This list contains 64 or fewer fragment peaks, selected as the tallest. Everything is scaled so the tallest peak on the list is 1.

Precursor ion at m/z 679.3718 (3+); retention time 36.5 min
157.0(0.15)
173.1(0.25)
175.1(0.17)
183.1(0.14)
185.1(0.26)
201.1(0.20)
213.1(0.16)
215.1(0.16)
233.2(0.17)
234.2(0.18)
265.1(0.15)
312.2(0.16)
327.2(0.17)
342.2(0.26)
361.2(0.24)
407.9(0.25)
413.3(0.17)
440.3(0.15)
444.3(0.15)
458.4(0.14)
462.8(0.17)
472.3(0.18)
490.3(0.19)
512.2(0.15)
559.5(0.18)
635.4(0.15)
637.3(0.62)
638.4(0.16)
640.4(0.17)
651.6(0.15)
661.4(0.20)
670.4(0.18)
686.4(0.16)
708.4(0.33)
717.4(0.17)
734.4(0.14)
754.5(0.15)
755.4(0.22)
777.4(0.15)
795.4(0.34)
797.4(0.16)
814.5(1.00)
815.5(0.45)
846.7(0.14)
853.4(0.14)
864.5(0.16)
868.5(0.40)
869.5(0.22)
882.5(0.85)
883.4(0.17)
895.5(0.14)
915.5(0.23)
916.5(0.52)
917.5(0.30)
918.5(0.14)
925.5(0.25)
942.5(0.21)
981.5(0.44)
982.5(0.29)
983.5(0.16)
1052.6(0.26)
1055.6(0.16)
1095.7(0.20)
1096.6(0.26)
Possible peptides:
  AIAALAENNLLQPGEEVGVK, probability 0.99
Precursor error: -0.7 ppm
Share of listed intensity explained: 32%
Bonds covered: 9 of 19
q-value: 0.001
Precursor neutral mass: 2035.094 Da
Order not fixed by the main ion series: A1-I2, A6-E7, G14-K20
Ion assignments: 185.1 (b2); 327.2 (b4); 407.9 (y8²⁺); 440.3 (b5); 640.4 (b7); 717.4 (y7); 754.5 (b8 or y14-H2O²⁺); 797.4 (y8-NH3); 814.5 (y8); 815.5 (y8 iso1); 868.5 (b9); 869.5 (b9 iso1); 925.5 (y9-NH3); 942.5 (y9); 981.5 (b10); 982.5 (b10 iso1); 1055.6 (y10)

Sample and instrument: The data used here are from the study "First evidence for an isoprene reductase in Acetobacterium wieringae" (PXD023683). Digestion: trypsin. Fragmentation by HCD; spectra measured on Orbitrap Fusion Lumos. Fragment m/z values are accurate only to about 0.5.